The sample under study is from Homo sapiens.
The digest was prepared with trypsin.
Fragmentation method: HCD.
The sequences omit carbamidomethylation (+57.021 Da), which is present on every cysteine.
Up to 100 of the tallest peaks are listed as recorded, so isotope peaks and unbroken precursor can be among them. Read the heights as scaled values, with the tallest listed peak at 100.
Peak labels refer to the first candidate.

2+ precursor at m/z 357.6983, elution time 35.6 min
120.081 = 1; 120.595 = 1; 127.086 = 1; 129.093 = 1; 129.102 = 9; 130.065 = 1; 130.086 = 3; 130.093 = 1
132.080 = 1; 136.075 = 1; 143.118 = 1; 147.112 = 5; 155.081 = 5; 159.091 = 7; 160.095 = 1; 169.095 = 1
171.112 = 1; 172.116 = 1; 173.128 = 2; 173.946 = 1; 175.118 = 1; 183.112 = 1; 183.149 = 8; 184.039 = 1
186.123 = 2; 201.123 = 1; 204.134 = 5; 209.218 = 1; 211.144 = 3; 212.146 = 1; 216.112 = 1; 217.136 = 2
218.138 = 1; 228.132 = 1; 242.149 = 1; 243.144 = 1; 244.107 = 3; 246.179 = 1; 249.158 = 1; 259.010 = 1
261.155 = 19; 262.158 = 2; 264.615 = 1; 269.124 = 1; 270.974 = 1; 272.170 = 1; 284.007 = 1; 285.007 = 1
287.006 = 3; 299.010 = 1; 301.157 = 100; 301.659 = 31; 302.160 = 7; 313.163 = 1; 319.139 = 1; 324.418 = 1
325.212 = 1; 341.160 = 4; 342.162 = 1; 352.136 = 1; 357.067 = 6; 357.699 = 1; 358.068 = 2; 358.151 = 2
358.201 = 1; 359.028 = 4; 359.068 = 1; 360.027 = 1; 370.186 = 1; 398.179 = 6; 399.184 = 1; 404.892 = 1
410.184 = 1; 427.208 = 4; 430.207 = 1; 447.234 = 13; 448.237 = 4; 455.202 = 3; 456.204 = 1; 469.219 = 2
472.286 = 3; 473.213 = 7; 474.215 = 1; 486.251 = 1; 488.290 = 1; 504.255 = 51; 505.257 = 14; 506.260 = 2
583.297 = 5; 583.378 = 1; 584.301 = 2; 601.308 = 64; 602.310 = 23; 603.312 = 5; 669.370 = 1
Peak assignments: 147.112 (y1 +K); 204.134 (y2 +G); 261.155 (y3 +G); 447.234 (y4 +W); 504.255 (y5 +G); 601.308 (y6 +P); 301.157 (y6^2+); 211.144 (b2 +LP); 129.102 (y1-H2O); 130.086 (y1-NH3); 186.123 (y2-H2O); 243.144 (y3-H2O); 430.207 (y4-NH3); 183.149 (a2); 357.699 (parent^2+); 127.086 (internal PG-CO); 155.081 (internal PG); 216.112 (internal GW-CO); 244.107 (internal GW); 341.160 (internal PGW); 358.151 (internal GWGG); 398.179 (internal PGWG); 455.202 (internal PGWGG); 159.091 (imm(W)); 160.095 (imm(W) M+1); 212.146 (b2 M+1); 262.158 (y3 M+1); 301.659 (y6^2+ M+1); 302.160 (y6^2+ M+2); 342.162 (internal PGW M+1); 399.184 (internal PGWG M+1); 448.237 (y4 M+1); 456.204 (internal PGWGG M+1); 505.257 (y5 M+1); 506.260 (y5 M+2); 602.310 (y6 M+1); 603.312 (y6 M+2)
Possible identities:
1) LPGWGGK (99%)
PTMs: none
Chemical formula: C34H51N9O8
Monoisotopic mass: 713.3861 Da
Intensity explained: 85%
Protein match: Alsin (ALS2, Q96Q42)
Protein positions: 35-41
Organism: Homo sapiens
Observed mass: 713.382 Da
Stretches of unproven order: none